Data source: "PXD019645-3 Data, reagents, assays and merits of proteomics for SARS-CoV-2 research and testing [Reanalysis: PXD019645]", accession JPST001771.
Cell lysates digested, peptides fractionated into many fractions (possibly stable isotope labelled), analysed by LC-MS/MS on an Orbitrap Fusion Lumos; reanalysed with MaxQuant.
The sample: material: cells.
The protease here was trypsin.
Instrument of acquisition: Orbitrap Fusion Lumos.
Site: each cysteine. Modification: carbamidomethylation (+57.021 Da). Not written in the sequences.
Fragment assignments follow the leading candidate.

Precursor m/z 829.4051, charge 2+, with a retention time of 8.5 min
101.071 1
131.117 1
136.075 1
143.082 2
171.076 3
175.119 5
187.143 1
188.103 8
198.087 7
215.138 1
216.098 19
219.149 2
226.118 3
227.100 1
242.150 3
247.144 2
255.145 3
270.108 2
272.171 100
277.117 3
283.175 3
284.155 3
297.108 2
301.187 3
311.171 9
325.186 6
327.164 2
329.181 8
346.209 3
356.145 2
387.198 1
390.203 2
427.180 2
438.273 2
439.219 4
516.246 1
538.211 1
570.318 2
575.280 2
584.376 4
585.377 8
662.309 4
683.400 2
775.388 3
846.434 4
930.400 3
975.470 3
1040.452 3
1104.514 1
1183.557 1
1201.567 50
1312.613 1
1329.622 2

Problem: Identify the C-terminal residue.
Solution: R, that is, arginine.

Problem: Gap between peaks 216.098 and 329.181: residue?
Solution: Here the gap is 113.083, a match for leucine or isoleucine (L/I) with its residue mass of 113.084.

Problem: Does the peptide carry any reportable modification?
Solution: No, none to report.

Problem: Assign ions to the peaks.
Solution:
272.171  y2+
1201.567  y11+
216.098  b2+
311.171  b3-H2O+
329.181  b3+
188.103  a2+
198.087  b2-H2O+
175.119  y1+
846.434  y8+
662.309  y6+
242.150  int(LQ)
301.187  a3+
975.470  y9+
775.388  y7+
255.145  y2-NH3+
226.118  int(QP)
427.180  int(PEEA)
356.145  int(PEE)
1329.622  y12+
575.280  y5+
187.143  int(TL-CO)
1104.514  y10+
227.100  int(PE)
101.071  imm. Q
215.138  int(TL)
1183.557  y11-H2O+
387.198  y3+

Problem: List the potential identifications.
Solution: NTLQPEEALSTSDPR
Assignment confidence: 0.99
Not ruled out: none found

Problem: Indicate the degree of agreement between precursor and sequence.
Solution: The computed m/z is 829.4050; the error is therefore +0.1 ppm.

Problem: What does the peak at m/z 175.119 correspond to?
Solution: m/z 175.119 is identified as y1+, representing the last residue (R), charge 1+.

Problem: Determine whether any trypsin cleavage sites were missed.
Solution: None were missed.